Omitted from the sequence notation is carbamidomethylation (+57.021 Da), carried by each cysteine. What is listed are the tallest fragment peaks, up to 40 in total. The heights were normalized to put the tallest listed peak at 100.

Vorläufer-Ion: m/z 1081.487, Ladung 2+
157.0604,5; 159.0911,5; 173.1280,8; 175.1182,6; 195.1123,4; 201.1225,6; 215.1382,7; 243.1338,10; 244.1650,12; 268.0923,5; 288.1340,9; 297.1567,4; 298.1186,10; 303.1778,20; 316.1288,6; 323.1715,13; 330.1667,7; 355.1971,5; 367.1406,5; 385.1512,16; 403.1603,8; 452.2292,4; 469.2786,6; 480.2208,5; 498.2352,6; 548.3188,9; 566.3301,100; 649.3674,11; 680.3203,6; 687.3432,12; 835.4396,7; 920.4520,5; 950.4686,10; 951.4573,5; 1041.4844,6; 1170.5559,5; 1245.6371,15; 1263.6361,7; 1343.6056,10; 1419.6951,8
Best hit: EWSLESSPAQNWT[Phospho]PPQPK [0.98]
Mods: phosphorylation on T13
Monoisotopic mass: 2160.9518 Da
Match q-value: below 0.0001
Stretches of unproven order: E1-W2, L4-S7, P8-T13, P15-Q16, P17-K18
Annotated peaks:
* 159.0911 = imm W
* 173.1280 = int. SL-CO
* 195.1123 = int. PP
* 201.1225 = int. SL
* 215.1382 = int. LE-CO
* 243.1338 = int. LE
* 244.1650 = y2
* 288.1340 = a2
* 297.1567 = int. PAQ
* 298.1186 = b2-H2O
* 316.1288 = b2
* 323.1715 = int. PPQ
* 330.1667 = int. SLE
* 355.1971 = y3-NH3
* 385.1512 = b3-H2O
* 403.1603 = b3
* 469.2786 = y4
* 498.2352 = b4-H2O
* 566.3301 = y5
* 649.3674 = y6-H3PO4
* 835.4396 = y7-H3PO4
* 1245.6371 = y11-H3PO4
* 1343.6056 = y11
* 1419.6951 = y13-H3PO4

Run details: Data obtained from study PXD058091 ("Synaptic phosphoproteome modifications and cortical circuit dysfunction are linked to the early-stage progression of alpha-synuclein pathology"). The sample is from Mus musculus. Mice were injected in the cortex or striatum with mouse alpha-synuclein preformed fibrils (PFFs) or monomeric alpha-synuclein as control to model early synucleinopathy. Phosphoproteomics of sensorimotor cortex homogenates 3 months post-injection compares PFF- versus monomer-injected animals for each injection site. Sample details: strain: C57; material: sensorimotor cortex homogenate; treatment: monomeric alpha-synuclein (control); time: 3 months post-injection; extract: phosphopeptide enrichment (PolyMAC). Digestion: trypsin. Which instrument and fragmentation? Orbitrap Fusion Lumos and HCD.